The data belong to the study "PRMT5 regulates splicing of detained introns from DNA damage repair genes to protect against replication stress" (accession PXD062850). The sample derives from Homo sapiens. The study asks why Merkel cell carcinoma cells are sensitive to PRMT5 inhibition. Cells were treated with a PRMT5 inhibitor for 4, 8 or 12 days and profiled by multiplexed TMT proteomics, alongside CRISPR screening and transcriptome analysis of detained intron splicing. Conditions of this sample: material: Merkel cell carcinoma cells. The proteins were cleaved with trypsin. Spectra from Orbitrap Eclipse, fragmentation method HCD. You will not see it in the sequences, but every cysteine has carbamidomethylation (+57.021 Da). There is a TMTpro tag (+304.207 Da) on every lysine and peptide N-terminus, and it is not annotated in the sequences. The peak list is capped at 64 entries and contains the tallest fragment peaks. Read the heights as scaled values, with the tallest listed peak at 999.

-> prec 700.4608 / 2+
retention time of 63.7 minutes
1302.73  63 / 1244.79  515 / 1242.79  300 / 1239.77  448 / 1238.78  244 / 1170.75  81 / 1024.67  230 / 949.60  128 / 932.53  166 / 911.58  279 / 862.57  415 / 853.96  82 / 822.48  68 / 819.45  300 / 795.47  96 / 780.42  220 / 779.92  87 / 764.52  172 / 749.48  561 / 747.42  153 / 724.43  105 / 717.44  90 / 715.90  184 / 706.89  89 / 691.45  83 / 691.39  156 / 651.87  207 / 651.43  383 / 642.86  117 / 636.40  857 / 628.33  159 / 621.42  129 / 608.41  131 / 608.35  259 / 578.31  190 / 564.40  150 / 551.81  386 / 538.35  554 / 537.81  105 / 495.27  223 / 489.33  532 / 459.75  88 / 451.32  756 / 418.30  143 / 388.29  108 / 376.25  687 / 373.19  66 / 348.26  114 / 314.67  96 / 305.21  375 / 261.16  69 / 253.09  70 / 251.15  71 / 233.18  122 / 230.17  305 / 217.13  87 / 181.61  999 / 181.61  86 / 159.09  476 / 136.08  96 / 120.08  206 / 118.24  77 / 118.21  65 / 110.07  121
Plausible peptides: {"ALFLLSK": 0.99}
Formula: C55[13C]14H116N10[15N]4O15
Precursor mass error: -1.8 ppm
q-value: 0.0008
Protein match: MAU2 chromatid cohesion factor homolog (MAU2, Q9Y6X3)
Measured neutral mass: 1398.907 Da
Fragment matches:
m/z 120.08: Imm-F
m/z 261.16: internal LF
m/z 305.21: intact tag
m/z 348.26: a1
m/z 376.25: b1
m/z 451.32: y1
m/z 489.33: b2
m/z 538.35: y2
m/z 608.41: a3
m/z 636.40: b3
m/z 651.43: y3
m/z 691.45: precursor-H2O 2+
m/z 749.48: b4
m/z 764.52: y4
m/z 862.57: b5
m/z 911.58: y5
m/z 949.60: b6
m/z 1024.67: y6